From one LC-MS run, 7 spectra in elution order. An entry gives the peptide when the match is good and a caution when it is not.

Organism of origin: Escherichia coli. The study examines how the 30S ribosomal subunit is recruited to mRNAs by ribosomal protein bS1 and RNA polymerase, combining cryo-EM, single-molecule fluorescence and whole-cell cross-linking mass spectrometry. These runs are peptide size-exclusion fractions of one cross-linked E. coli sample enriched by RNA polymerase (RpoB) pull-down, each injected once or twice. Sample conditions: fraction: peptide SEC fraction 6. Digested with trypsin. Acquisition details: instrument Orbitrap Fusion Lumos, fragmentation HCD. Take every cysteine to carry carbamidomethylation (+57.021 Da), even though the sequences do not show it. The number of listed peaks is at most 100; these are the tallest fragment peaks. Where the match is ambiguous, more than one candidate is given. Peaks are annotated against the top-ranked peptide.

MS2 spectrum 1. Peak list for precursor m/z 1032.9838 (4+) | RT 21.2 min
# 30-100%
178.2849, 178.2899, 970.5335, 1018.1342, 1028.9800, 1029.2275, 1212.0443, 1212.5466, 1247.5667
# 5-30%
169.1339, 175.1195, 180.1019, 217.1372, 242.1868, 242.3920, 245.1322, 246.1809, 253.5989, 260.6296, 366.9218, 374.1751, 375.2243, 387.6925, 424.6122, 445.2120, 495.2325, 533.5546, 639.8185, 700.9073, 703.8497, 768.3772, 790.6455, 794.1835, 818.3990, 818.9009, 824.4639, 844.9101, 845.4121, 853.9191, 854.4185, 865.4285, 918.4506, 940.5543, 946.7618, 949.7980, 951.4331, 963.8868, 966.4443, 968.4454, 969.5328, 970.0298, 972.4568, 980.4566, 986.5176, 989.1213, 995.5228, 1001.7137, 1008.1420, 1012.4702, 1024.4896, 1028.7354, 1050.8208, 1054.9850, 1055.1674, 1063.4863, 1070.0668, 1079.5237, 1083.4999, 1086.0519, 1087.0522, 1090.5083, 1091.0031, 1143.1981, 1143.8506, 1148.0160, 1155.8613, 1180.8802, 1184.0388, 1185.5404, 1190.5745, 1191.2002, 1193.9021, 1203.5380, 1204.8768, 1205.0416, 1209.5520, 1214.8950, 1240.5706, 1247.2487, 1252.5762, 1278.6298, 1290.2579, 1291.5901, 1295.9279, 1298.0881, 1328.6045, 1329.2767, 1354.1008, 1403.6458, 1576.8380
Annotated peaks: y23^2+ isotope (1212.5466), y23^2+ (1212.0443), y24^2+ (1247.5667), b3 (374.1751), a2 (217.1372), b9 (1079.5237), b14^2+ isotope (818.9009), b15-NH3^2+ (845.4121), y20^2+ isotope (1091.0031), y34^3+ (1214.8950), b2 (245.1322), y19^2+ (1054.9850), y21^2+ (1148.0160), y25^2+ (1298.0881), y8 (980.4566), b14^2+ (818.3990), b15^2+ isotope (854.4185), y35^3+ (1252.5762), b11^2+ (639.8185), b11 (1278.6298), y20^2+ (1090.5083), precursor-NH3^4+ (1028.7354), b12^2+ (703.8497), internal MEIA (445.2120), y23-NH3^2+ (1203.5380), b15^2+ (853.9191), y33^3+ (1191.2002), y7 (865.4285), y3 (375.2243), b15-H2O^2+ (844.9101), y2 (246.1809)
Putative peptide: LMEIAQQQHAQQQTAGADASANNAKDDDVVDAE[+14.0157]FEEVK
Match confidence: very weak
Other possibilities: LMEIAQQQHAQQQTAGADASANNAKDDDVVDAEFE[+14.0157]EVK - very weak
The peaks do not settle the modification site.

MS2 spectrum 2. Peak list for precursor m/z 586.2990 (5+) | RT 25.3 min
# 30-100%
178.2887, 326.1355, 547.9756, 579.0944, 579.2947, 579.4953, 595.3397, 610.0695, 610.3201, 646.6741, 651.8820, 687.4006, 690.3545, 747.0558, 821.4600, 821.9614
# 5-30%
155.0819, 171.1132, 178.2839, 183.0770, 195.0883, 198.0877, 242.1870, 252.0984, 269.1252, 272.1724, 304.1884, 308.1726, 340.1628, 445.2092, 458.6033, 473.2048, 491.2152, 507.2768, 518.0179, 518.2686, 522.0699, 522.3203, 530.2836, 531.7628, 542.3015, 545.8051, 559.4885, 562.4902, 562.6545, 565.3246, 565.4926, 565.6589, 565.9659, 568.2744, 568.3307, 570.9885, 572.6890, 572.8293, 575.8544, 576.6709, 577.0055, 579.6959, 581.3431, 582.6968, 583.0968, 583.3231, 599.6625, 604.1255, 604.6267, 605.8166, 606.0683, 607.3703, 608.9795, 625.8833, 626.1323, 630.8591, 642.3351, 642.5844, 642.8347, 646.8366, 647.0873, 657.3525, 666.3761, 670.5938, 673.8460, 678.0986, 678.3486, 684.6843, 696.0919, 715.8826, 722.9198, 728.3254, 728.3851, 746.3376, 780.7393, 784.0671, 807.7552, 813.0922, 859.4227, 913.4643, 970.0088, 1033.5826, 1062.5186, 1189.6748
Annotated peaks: y18^3+ (690.3545), y17^3+ (646.6741), y10-H2O^2+ (579.2947), b3-H2O (326.1355), y20^3+ (747.0558), y9^2+ (531.7628), b7 (746.3376), y16^3+ (608.9795), precursor-H2O^5+ (582.6968), y21^3+ (780.7393), b4-H2O (473.2048), b8 (859.4227), y9 (1062.5186), b2-H2O (183.0770), b4 (491.2152), y13^2+ (715.8826), y22^3+ (813.0922), b7-H2O (728.3254), y15^3+ (565.9659)
Putative peptide: EAE[+14.0157]FPTGIMLEQHAIAIPHCEAIHAK
Match confidence: very weak
Other possibilities: E[+14.0157]AEFPTGIMLEQHAIAIPHCEAIHAK - very weak
The peaks do not settle the modification site.

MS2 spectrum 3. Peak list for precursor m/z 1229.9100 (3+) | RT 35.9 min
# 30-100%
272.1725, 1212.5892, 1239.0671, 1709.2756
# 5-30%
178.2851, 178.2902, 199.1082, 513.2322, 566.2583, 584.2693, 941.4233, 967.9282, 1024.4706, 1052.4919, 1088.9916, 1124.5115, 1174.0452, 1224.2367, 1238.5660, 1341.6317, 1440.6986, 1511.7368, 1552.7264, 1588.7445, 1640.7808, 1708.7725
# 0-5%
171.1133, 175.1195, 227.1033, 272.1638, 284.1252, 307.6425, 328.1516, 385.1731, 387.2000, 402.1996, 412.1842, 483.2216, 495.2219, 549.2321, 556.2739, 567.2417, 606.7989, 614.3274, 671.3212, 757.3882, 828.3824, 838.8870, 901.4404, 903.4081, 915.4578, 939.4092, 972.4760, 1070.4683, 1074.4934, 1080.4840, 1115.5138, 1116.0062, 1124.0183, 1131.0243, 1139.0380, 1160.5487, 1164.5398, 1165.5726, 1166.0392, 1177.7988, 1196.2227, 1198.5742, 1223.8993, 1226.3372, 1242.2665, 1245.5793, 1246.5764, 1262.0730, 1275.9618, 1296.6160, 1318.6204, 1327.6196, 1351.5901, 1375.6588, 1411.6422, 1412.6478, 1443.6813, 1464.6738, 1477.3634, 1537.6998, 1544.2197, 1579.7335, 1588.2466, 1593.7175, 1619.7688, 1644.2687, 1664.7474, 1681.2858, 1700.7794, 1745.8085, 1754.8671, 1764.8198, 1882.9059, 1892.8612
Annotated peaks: y2 (272.1725), y11 (1212.5892), b31^2+ isotope (1709.2756), b22^2+ isotope (1239.0671), y12 (1341.6317), b6 (584.2693), b22^2+ (1238.5660), y27^2+ (1552.7264), b21^2+ (1174.0452), b31^2+ (1708.7725), b20^2+ (1124.5115), y13 (1440.6986), b19^2+ (1088.9916), b5 (513.2322), b17^2+ (967.9282), y14 (1511.7368), y28^2+ isotope (1588.7445), b6-H2O (566.2583), y15 (1640.7808), b18^2+ (1024.4706), precursor-NH3^3+ (1224.2367), b2 (199.1082), b10 (1052.4919), b20-NH3^2+ (1116.0062), b5-H2O (495.2219), internal PEGQA (483.2216), b13 isotope (1412.6478), y3 (387.2000), b9 (939.4092), b27-NH3^2+ (1464.6738), y8 (901.4404), b16^2+ (903.4081), y23^2+ (1318.6204), b13 (1411.6422), y20^2+ (1139.0380), b3 (328.1516), a6 (556.2739), b11 (1165.5726), b15^2+ (838.8870), a2 (171.1133), y9 (972.4760), internal PEGQ (412.1842), b28^2+ (1537.6998), internal PE (227.1033), y28^2+ (1588.2466), b4 (385.1731), y1 (175.1195), y22^2+ (1262.0730), y27-NH3^2+ (1544.2197), b12 (1296.6160), b19-NH3^2+ (1080.4840), internal PEG (284.1252), y5 (614.3274), precursor-H2O^3+ (1223.8993), b6-NH3 (567.2417), y11^2+ (606.7989), y28-NH3^2+ (1579.7335), y17 (1882.9059), y32^3+ (1196.2227), y12^2+ (671.3212)
Putative peptide: TPEGQAPEEIIMDQHEEIEAVEPE[+14.0157]ASAEQVDPR
Match confidence: weak
Other possibilities: TPEGQAPEEIIMDQHEEIEAVEPEASAE[+14.0157]QVDPR - very weak
The peaks do not settle the modification site.
Protein's organism: Escherichia coli

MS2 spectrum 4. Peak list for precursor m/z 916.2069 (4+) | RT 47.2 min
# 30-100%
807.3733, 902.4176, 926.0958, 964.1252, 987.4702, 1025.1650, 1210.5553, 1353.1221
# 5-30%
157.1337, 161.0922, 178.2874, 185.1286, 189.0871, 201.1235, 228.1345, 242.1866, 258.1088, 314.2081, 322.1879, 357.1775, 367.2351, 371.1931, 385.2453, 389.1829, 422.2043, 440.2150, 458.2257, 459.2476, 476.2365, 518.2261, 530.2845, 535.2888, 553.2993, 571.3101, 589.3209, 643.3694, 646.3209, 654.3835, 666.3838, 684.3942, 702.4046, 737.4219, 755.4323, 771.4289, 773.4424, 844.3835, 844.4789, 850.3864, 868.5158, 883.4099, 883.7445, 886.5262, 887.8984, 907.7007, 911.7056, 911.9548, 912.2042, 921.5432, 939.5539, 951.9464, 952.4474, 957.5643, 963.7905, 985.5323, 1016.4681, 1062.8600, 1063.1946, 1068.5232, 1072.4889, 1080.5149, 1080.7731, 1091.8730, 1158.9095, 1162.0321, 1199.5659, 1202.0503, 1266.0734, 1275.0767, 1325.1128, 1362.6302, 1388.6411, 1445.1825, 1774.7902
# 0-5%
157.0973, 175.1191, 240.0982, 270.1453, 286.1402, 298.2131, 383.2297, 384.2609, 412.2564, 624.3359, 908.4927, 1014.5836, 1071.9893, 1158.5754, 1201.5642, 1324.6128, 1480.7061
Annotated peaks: y23^3+ (902.4176), y20^2+ (1210.5553), y25^3+ isotope (964.1252), y24^3+ (926.0958), y20^3+ (807.3733), y26^3+ (987.4702), y27^3+ (1025.1650), y23^2+ (1353.1221), y25^3+ (963.7905), y24^2+ (1388.6411), y21^2+ (1275.0767), b10 (957.5643), y15 (1774.7902), y22^3+ isotope (883.7445), y15^2+ (887.8984), y28^3+ isotope (1063.1946), y21^3+ (850.3864), b3-H2O (258.1088), b6-H2O (571.3101), b8 (773.4424), y31^3+ isotope (1158.9095), b8-H2O (755.4323), precursor-NH3^4+ (911.9548), y16^2+ isotope (952.4474), b9 (886.5262), y22^2+ isotope (1325.1128), b4-H2O (371.1931), b10-H2O (939.5539), y29^3+ (1091.8730), y22^3+ (883.4099), internal LA-CO (157.1337), b5-H2O (458.2257), internal PYQEK (646.3209), y4 (530.2845), b6 (589.3209), y21-H2O^2+ (1266.0734), precursor-NH3^4+ isotope (912.2042), b7-H2O (684.3942), internal AGVE (357.1775), b7 (702.4046), y3 (459.2476), y25^2+ (1445.1825), y5 (643.3694), b9-H2O (868.5158), y17^2+ (1016.4681), internal EPYQ (518.2261), y9 (1068.5232), internal SILA (385.2453), precursor-H2O^4+ (911.7056), internal LA (185.1286), internal AGV (228.1345), y16^2+ (951.9464), y28^3+ (1062.8600), b2 (189.0871), y10 (1199.5659), internal SL (201.1235), internal PYQ (389.1829), y18-NH3^2+ isotope (1072.4889), y2 (322.1879), y19^2+ (1162.0321), y11 (1362.6302), y6 (771.4289), b5 (476.2365), y20-NH3^2+ (1202.0503), a2 (161.0922), internal LSI (314.2081), internal ILA (298.2131), b11 (1014.5836), internal GV (157.0973), y31^3+ (1158.5754), y1 (175.1191), internal GVE (286.1402), y22^2+ (1324.6128), y26^2+ (1480.7061), y18-NH3^2+ (1071.9893)
Putative peptide: TSSLSILAIAGVEPYQEKPGEEYMN[-17.0265]EAQLAHFR
Match confidence: moderate

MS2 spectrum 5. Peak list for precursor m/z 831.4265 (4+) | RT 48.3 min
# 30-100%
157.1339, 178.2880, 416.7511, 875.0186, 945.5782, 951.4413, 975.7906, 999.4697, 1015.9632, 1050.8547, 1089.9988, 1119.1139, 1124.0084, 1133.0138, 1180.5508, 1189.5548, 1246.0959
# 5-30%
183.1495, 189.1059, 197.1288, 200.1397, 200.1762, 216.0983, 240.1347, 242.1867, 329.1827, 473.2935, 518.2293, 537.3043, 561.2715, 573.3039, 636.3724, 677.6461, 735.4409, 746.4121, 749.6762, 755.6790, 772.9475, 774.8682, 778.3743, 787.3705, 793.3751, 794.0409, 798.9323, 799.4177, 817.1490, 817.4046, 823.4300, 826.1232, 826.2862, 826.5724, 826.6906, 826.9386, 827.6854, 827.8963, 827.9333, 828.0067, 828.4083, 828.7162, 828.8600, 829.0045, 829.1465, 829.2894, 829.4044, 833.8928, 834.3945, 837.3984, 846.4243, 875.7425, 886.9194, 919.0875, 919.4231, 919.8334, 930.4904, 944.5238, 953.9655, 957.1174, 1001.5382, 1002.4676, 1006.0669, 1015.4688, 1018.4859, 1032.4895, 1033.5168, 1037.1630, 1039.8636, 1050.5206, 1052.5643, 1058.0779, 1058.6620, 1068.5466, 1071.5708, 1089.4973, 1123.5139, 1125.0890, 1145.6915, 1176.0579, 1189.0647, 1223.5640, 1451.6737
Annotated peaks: b20-H2O^2+ (1124.0084), b21^2+ (1189.5548), b18^2+ (1015.9632), y7^2+ (416.7511), b20^2+ (1133.0138), y8 (945.5782), b19^2+ isotope (1089.9988), b17^2+ (951.4413), b22^2+ (1246.0959), b21-H2O^2+ (1180.5508), b19^2+ (1089.4973), b20^3+ (755.6790), y2-H2O (242.1867), b16^2+ (886.9194), y8^2+ (473.2935), y10 (1145.6915), y5 (636.3724), b15^2+ (829.4044), b18^3+ (677.6461), y4 (537.3043), y9 (1058.6620), internal PVVNY (573.3039), y6 (735.4409), b21^3+ (793.3751)
Putative peptide: VMVTSHLGRPTEGEYN[+0.9840]EEFSLLPVVNYLK
Match confidence: strong
Calculated monoisotopic mass: 3321.6591 Da
Mass error: +5.3 ppm
Protein's organism: Escherichia coli

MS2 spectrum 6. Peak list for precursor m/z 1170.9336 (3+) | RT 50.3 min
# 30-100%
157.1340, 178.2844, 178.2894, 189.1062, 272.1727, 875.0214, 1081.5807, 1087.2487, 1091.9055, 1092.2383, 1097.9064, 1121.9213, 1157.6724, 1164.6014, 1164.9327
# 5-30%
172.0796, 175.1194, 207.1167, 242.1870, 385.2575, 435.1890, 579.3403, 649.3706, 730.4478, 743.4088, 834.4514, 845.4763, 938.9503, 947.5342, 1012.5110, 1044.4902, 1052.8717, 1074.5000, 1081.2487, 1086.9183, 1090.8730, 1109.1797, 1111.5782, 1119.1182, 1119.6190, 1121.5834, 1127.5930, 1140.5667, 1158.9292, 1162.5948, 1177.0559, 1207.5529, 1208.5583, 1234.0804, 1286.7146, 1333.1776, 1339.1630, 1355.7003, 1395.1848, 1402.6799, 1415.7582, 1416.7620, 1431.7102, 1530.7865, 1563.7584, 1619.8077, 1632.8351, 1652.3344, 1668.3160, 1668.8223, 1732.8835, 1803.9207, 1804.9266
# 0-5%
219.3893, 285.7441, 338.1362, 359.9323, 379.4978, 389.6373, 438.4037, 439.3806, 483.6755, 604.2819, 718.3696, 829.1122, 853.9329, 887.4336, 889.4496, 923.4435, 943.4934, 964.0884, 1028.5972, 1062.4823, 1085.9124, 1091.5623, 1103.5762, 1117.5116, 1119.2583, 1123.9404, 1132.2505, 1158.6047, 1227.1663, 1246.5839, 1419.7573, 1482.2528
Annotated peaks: no ion series assigned
Putative peptide: no peptide assigned

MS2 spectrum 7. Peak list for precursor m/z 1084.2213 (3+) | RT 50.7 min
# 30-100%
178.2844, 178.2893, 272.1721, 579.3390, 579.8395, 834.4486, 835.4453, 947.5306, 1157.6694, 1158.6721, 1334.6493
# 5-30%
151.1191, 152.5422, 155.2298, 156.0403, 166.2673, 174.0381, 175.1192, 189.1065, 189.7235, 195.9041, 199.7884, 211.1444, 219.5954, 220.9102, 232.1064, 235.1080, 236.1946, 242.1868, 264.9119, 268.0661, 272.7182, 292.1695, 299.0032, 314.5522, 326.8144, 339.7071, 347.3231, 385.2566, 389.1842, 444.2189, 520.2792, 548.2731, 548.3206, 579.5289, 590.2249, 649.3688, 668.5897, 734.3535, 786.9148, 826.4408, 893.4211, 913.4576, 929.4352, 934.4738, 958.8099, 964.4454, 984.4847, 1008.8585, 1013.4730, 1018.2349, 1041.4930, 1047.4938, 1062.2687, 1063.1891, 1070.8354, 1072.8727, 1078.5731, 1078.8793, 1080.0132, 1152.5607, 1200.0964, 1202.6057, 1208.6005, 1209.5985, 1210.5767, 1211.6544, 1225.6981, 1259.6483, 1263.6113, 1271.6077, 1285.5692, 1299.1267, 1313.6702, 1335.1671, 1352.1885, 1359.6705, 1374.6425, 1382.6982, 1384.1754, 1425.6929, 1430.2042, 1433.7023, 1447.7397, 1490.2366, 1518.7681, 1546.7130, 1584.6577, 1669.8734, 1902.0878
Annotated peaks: y10 isotope (1158.6721), y10 (1157.6694), y7 (834.4486), y2 (272.1721), y8 (947.5306), y10^2+ isotope (579.8395), y10^2+ (579.3390), y3 (385.2566), b18^2+ (1047.4938), y21^2+ (1202.6057), b26^2+ (1490.2366), y23^2+ (1352.1885), b20^2+ (1152.5607), b2 (235.1080), y4 (548.3206), y1 (175.1192), b5 (548.2731), b25^2+ (1433.7023), y5 (649.3688), b6 (734.3535), b21-H2O^2+ (1200.0964), a5 (520.2792)
Putative peptide: AYAEIWLDQ[+0.9840]EKVATTDEEPILGQTYLPR
Match confidence: moderate
Other possibilities: AYAEIWLDQEKVATTDEEPILGQTYLPR via the M+1 peak - very weak
The 1 Da shift has two readings: isotope or deamidation.